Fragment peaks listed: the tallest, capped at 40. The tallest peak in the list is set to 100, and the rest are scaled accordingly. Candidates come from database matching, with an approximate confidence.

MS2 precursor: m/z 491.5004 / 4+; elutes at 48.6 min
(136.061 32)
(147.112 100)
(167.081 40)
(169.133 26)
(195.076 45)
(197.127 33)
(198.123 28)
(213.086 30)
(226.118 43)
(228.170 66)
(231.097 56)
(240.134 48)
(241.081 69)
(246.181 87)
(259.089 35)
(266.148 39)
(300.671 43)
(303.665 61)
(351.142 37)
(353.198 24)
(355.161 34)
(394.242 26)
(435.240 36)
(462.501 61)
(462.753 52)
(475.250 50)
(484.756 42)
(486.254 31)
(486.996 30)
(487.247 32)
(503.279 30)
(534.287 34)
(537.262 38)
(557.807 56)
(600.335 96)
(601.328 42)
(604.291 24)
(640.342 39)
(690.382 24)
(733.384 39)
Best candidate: EEVKS[Phospho]PVKEEKPQEVK, probability 0.90
Formula: C82H140N21O32P | Mass error: +0.7 ppm | Intensity explained: 55% | Bond coverage: 7 of 15 | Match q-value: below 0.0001 | Observed mass: 1961.972 Da
Peaks accounted for:
147.11 y1
169.13 PV-CO internal
197.13 PV internal
198.12 PQ-CO internal
226.12 PQ internal
228.17 y2-H2O
231.10 a2
241.08 b2-H2O
246.18 y2
259.09 b2
300.67 y5²⁺
355.16 PQE internal
484.76 y8-H2O²⁺
486.25 b4
487.00 p-H2O⁴⁺
487.25 p-NH3⁴⁺
503.28 y4
557.81 y9²⁺
600.34 y5
690.38 y12-H3PO4²⁺

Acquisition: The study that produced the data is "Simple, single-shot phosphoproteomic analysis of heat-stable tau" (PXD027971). Species listed for the study: Macaca mulatta and Rattus norvegicus. Recorded for this sample: material: dorsolateral prefrontal cortex; time: 19.5 years of age; age group: aged, low tau phosphorylation; extract: heat-stable fraction, TiO2 phosphopeptide enrichment. Cleaved with trypsin. Tandem mass spectra were obtained on Q Exactive.